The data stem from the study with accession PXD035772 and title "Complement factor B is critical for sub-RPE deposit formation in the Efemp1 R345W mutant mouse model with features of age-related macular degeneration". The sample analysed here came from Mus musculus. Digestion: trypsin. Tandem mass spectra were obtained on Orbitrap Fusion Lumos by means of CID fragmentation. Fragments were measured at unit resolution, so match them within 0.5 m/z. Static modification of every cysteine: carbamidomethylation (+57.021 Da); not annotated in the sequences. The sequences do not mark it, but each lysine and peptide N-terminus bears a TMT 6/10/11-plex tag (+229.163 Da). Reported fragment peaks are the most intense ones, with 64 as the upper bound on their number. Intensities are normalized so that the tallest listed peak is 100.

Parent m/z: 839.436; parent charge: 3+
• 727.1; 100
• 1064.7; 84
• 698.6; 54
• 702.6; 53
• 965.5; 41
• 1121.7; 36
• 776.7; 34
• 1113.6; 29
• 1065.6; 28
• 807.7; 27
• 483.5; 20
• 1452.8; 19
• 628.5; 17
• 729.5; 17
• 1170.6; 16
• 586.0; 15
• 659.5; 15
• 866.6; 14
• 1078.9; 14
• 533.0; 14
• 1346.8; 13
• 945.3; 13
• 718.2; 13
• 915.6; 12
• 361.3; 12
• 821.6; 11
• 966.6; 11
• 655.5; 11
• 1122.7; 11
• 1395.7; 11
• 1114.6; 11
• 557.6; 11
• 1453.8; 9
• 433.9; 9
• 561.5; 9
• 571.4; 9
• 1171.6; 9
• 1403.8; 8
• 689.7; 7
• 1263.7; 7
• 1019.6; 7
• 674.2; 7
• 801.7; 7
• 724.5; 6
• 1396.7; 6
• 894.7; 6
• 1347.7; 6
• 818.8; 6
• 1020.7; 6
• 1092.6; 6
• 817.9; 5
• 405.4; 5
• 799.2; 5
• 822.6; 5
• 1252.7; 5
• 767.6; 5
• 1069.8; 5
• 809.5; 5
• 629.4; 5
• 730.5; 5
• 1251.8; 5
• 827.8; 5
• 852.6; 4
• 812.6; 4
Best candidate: TGPP(ox)GPGGVVGPQGPTGETGPIGER
Assignment confidence: 0.55
Other contenders: TGPPGP(ox)GGVVGPQGPTGETGPIGER - 0.15; other - 0.30
These differ only in where the modification sits.
Measured neutral mass: 2515.286 Da
Fragment matches, assuming the first: {"y_15^2+": 727.1, "b_10": 1064.7, "y_14^2+": 698.6, "b_14^2+": 702.6, "b_9": 965.5, "b_11": 1121.7, "y_16^2+": 776.7, "y_11": 1113.6, "b_10 isotope": 1065.6, "b_9^2+": 483.5, "y_15": 1452.8, "y_6": 628.5, "y_7": 729.5, "y_12": 1170.6, "y_12^2+": 586.0, "b_8": 866.6, "b_22^2+": 1078.9, "b_10^2+": 533.0, "b_13": 1346.8, "b_19^2+": 945.3, "y_9": 915.6, "y_3": 361.3, "b_9 isotope": 966.6, "b_5": 655.5, "b_11 isotope": 1122.7, "y_14": 1395.7, "y_11 isotope": 1114.6, "y_11^2+": 557.6, "y_15 isotope": 1453.8, "b_8^2+": 433.9, "b_11^2+": 561.5, "y_5": 571.4, "y_12 isotope": 1171.6, "b_14": 1403.8, "b_13^2+": 674.2, "b_16^2+": 801.7, "a_6": 724.5, "y_14 isotope": 1396.7, "b_18^2+": 894.7, "b_13 isotope": 1347.7, "b_7^2+": 405.4, "y_16-18^2+": 767.6, "b_22-18^2+": 1069.8, "b_7": 809.5, "y_6 isotope": 629.4, "y_7 isotope": 730.5}